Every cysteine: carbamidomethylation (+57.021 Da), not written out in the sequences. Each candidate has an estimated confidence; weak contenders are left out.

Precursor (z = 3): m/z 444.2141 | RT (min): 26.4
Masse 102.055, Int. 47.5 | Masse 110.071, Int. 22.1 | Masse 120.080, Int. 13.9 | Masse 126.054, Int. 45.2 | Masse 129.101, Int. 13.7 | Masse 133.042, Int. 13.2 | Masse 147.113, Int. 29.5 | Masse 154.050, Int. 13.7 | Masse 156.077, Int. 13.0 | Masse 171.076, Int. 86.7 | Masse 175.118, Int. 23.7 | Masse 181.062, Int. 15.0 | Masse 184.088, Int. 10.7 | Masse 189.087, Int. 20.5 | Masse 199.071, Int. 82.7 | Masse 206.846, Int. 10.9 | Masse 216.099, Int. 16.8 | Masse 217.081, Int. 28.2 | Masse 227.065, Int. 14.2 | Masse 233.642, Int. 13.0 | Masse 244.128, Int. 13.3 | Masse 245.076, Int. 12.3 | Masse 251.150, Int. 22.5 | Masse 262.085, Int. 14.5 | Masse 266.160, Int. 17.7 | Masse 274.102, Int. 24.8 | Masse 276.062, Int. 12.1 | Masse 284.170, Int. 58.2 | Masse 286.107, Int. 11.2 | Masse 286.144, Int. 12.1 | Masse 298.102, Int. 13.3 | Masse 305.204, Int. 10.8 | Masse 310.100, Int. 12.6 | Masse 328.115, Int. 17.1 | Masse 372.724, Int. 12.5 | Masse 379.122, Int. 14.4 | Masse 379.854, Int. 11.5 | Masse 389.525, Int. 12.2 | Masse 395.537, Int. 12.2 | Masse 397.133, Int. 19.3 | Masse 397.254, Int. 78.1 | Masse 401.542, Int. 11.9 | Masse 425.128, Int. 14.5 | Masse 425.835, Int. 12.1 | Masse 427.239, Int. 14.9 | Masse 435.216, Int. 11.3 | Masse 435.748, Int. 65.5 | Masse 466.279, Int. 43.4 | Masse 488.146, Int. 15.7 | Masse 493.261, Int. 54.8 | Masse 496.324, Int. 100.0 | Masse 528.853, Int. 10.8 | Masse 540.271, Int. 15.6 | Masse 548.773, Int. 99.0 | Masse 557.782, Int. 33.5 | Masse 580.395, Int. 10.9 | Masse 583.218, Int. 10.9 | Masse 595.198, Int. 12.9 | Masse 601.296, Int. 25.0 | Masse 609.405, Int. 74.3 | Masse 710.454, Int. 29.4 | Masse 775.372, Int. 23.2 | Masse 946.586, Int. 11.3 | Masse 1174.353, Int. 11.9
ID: ESEDCTLVLHK
Estimated confidence: secure
Modified residues: only the fixed ones
Molecular formula: C55H91N15O21S
Calculated mass: 1329.6235 Da
Explained intensity: 61%
Bonds covered: 10 of 10
Measured neutral mass: 1329.620 Da
Marked peaks:
102.055  a1
110.071  immonium H
129.101  y1-18
133.042  immonium C(cam)
147.113  y1
189.087  a2
199.071  b2-18
217.081  b2
227.065  ED-18 internal
245.076  ED internal
251.150  LH internal
262.085  CT internal
266.160  y2-18
276.062  DC internal
284.170  y2
305.204  y5^2
328.115  b3-18
397.254  y3
427.239  y7-17^2
435.748  y7^2
493.261  y8^2
496.324  y4
548.773  y9-18^2
557.782  y9^2
601.296  y10^2
609.405  y5
710.454  y6

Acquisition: Sample conditions: run type: standard. Tandem mass spectra were obtained by HCD. Source: synthetic peptides.